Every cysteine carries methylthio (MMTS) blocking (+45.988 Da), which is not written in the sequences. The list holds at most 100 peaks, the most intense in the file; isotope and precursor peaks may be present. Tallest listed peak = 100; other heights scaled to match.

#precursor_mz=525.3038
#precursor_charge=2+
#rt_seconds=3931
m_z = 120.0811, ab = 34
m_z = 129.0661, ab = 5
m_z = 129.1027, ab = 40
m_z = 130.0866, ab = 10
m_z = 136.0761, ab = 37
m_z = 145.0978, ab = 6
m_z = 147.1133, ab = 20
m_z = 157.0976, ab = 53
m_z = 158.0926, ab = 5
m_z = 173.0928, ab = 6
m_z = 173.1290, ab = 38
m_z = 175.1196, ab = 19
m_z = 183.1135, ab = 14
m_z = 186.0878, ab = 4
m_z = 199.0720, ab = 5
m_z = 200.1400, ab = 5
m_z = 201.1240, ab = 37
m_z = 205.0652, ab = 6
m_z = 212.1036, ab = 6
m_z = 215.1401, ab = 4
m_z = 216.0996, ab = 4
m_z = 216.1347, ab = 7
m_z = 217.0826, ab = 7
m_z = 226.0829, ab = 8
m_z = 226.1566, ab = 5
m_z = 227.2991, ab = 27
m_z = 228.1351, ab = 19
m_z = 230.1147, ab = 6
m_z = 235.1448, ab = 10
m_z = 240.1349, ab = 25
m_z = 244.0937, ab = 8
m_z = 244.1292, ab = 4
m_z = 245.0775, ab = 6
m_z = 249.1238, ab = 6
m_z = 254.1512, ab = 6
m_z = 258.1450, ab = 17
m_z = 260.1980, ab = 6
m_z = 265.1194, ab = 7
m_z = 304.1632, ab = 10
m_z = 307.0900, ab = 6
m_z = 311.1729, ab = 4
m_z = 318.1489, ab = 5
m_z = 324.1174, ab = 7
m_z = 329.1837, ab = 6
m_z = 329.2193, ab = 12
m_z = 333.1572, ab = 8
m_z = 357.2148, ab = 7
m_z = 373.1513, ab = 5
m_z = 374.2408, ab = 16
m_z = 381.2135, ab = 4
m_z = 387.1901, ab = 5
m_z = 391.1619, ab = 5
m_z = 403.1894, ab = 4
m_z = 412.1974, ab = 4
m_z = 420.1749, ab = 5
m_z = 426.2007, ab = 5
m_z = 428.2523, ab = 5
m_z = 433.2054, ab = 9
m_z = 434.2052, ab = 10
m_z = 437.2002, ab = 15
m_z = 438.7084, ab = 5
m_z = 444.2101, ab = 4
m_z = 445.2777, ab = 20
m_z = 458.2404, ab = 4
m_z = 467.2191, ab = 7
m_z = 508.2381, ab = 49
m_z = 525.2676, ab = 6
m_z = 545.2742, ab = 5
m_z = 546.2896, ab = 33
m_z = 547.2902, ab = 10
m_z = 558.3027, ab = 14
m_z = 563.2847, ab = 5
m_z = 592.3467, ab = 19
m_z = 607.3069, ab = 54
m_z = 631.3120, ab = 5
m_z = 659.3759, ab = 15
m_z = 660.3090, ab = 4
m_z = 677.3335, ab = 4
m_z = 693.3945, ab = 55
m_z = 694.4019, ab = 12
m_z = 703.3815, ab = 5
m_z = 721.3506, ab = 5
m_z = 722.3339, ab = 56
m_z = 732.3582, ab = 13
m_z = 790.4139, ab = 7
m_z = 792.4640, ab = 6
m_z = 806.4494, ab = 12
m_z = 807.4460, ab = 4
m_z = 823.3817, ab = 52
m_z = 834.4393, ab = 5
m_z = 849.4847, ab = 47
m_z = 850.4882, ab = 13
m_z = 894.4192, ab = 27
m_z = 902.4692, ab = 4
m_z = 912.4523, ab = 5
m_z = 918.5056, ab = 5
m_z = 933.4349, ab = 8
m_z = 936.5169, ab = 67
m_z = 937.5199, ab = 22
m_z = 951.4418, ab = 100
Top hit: ISGVTFANIK
Confidence in the match: firm
Modified residues: none; Molecular formula: C48H80N12O14; Error: +1.3 ppm; Intensity explained: 39%; Observed mass: 1048.593 Da
Matched peaks:
147.11 y_1
260.20 y_2
374.24 y_3
445.28 y_4
592.35 y_5
693.39 y_6
792.46 y_7
849.48 y_8
936.52 y_9
201.12 b_2
258.15 b_3
357.21 b_4
790.41 b_8
129.10 y_1-H2O
130.09 y_1-NH3
428.25 y_4-NH3
918.51 y_9-H2O
183.11 b_2-H2O
240.13 b_3-H2O
173.13 a_2
329.22 a_4
244.13 SGV internal
333.16 FAN internal
434.21 TFAN internal
120.08 imm. F
694.40 y_6 isotope
850.49 y_8 isotope
937.52 y_9 isotope

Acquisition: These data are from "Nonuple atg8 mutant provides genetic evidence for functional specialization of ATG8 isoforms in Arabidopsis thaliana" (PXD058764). In terms of species, the sample is from Arabidopsis thaliana. The study tests whether the nine ATG8 isoforms of Arabidopsis thaliana have specialised functions, using a nonuple atg8 mutant complemented with single isoforms. Proximity labelling proteomics (TurboID fused to ATG8A or ATG8H, with TurboID alone as control) in seedlings under nitrogen starvation or control medium identifies isoform-specific interactors. Conditions of this sample: strain: Col-0; material: seedlings, 7-day-old; extract: streptavidin pull-down of biotinylated proteins, on-bead trypsin digest. Peptides were produced with trypsin as the protease. MS instrument: Orbitrap Exploris 480 | fragmentation: HCD.